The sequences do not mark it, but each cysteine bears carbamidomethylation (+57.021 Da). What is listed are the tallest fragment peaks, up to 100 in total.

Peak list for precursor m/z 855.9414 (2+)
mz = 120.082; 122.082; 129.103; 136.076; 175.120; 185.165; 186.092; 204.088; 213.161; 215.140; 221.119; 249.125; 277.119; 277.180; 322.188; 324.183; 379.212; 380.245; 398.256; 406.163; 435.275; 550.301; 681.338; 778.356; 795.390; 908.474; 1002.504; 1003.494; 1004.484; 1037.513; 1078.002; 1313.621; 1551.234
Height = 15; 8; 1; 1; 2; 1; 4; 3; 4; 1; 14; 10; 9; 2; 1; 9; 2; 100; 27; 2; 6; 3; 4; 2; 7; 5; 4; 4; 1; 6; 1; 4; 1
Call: (ac)-RAKFEELNMDLFR
P(correct): 0.99
Mods: acetylation on the N-terminus
Formula: C76H119N21O22S
Calculated mass: 1709.8559 Da
Cleavages seen: 9 of 12
Protein: Endoplasmic reticulum chaperone BiP (HSPA5, P11021)
Observed mass: 1709.868 Da
Order not shown by the fragments: R1-K3, F4-E5
What each peak is: y1 at 175.120 | y2 at 322.188 | y3 at 435.275 | y4 at 550.301 | y5 at 681.338 | y6 at 795.390 | y7 at 908.474 | y8 at 1037.513 | y10 at 1313.621 | b3 at 398.256 | y6-NH3 at 778.356 | b3-H2O at 380.245 | int FE-CO at 249.125 | int FE at 277.119 | int FEE at 406.163 | imm. F at 120.082

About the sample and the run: Source species: Homo sapiens. Which fragmentation method? HCD.